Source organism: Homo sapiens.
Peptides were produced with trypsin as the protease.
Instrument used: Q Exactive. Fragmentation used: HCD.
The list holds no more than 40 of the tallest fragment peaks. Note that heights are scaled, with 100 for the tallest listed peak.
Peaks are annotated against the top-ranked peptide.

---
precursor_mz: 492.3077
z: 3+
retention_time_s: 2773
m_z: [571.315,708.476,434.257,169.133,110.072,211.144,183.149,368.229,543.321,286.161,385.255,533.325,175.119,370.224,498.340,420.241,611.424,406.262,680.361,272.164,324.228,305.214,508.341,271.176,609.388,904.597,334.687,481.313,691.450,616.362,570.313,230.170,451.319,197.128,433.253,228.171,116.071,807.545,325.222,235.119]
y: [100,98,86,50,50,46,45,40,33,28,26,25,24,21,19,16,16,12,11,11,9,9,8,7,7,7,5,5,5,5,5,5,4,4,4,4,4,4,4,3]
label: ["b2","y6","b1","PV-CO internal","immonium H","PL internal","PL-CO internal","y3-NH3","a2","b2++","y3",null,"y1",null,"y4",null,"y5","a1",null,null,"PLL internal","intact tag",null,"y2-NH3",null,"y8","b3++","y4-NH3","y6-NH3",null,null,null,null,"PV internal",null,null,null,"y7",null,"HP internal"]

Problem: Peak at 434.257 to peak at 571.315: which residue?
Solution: Observed 137.058, residue mass 137.059, matched to histidine (H).

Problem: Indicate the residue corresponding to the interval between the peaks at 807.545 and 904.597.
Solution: It works out to 97.052, which fits proline (P) (residue mass 97.053).

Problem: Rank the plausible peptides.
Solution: [TMTpro]-EHPVPLLPIR
How sure: 99%